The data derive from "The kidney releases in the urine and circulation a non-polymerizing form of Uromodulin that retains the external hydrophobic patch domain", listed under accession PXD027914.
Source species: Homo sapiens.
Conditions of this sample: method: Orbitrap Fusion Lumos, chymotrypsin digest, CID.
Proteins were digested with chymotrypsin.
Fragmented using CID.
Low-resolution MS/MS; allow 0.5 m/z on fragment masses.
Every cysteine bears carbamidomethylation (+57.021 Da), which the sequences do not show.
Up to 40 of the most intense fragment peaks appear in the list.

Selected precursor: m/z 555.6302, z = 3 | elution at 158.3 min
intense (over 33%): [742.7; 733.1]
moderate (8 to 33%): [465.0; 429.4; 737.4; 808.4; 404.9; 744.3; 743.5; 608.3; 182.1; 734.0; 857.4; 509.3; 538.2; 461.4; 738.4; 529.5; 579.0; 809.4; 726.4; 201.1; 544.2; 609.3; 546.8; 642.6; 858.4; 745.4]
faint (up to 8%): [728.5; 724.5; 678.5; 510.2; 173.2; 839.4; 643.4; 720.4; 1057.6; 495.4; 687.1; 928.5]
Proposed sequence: SLDLDSIIAEVKAQY (high, 99%)
Modified residues: none; Theoretical neutral mass: 1663.8669 Da; Precursor error: +1.1 ppm; Explained intensity: 83%; Cleavages seen: 9 of 14; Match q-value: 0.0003; From protein: Keratin, type II cytoskeletal 1 (KRT1, P04264); Residues: 344-358; Termini: one end was not made by the enzyme
Peaks accounted for: 173.2 -> a2, 182.1 -> y1, 201.1 -> b2, 404.9 -> y7(2+), 429.4 -> b8(2+), 461.4 -> y8(2+), 465.0 -> b9(2+), 509.3 -> y4, 529.5 -> b10(2+), 544.2 -> b5, 579.0 -> b11(2+), 608.3 -> y5, 609.3 -> y5 iso1, 678.5 -> b13(2+), 720.4 -> y6-NH3, 726.4 -> b7-H2O, 733.1 -> y13(2+), 737.4 -> y6, 738.4 -> y6 iso1, 742.7 -> b14(2+), 744.3 -> b7, 745.4 -> b7 iso1, 808.4 -> y7, 809.4 -> y7 iso1, 839.4 -> b8-H2O, 857.4 -> b8, 858.4 -> b8 iso1, 928.5 -> b9, 1057.6 -> b10